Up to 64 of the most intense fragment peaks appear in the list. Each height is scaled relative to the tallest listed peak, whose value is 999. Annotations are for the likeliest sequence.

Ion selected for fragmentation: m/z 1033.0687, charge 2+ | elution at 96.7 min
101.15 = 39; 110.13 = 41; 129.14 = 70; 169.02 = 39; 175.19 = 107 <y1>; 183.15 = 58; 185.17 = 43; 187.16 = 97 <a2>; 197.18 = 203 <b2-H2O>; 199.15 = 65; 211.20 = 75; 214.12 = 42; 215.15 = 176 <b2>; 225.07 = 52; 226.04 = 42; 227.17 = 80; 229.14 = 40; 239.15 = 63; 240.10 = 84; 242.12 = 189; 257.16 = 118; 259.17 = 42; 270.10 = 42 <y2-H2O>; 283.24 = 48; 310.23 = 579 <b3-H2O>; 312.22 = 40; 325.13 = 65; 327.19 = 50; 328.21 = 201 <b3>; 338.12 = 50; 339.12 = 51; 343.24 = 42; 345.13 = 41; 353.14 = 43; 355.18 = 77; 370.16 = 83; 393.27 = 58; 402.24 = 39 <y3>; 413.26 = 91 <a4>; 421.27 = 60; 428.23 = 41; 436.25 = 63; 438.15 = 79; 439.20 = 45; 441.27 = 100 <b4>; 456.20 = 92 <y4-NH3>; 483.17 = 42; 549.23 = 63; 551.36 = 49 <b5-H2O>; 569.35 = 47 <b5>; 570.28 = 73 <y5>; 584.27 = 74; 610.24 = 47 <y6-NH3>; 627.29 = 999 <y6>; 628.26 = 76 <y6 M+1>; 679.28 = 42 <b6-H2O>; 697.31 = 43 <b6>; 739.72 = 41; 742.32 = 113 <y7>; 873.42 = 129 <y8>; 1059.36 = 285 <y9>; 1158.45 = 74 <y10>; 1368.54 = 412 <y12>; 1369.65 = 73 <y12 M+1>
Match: ITLLQQPLVWMDGPANLR (very high, 99%)
Modifications: none | Chemical formula: C94H153N25O25S | Intensity explained: 64% | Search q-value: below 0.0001 | Precursor neutral mass: 2064.123 Da | Residues whose order the peaks leave open: I1-T2, P7-L8, P14-A15, N16-L17

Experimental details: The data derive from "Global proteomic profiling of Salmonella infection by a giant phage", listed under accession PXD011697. Biological source: Salmonella phage SPN3US. Recorded for this sample: material: cells; medium: M9CA medium with glucose. The proteins had been digested by trypsin. The peptides were measured on Orbitrap Fusion Lumos. Fragment tolerance: 0.5 m/z.